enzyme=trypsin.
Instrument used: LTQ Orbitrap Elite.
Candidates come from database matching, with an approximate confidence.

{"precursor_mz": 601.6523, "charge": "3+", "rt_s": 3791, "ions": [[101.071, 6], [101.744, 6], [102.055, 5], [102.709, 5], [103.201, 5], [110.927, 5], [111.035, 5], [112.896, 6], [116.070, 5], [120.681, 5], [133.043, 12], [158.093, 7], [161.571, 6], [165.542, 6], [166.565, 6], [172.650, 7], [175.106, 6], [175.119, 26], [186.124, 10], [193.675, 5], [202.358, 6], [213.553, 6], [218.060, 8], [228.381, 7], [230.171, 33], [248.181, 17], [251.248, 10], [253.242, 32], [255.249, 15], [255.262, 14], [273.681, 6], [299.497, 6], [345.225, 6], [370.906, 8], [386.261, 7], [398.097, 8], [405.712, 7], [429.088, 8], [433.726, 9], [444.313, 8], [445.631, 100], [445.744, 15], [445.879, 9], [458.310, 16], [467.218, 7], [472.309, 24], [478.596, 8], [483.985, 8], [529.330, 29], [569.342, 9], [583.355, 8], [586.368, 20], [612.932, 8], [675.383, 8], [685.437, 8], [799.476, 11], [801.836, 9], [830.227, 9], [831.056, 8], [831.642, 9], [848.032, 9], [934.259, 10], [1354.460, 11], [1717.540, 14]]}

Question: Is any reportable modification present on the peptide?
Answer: Yes, it is modified: a TMT 6/10/11-plex tag on K2 and carbamidomethylation on C4.

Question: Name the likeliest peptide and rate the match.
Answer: NK[+229.1629]GC[+57.0215]EDANVQLAVR (confidence 99%)

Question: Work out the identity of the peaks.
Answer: immonium Q at 101.071 | immonium E at 102.055 | immonium C(cam) at 133.043 | y1-NH3 at 158.093 | y1 at 175.119 | cleaved tag at 230.171 | y3 at 345.225 | a2 at 444.313 | y4 at 458.310 | b6^2 at 467.218 | b2 at 472.309 | b3 at 529.330 | y5-NH3 at 569.342 | y5 at 586.368 | y6 at 685.437 | y7 at 799.476

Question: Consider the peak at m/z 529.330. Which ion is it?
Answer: What appears at m/z 529.330 is b3, namely the first 3 residues (NKG), charge 1+.

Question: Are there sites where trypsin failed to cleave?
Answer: Missed cleavage count: 1; located after K2.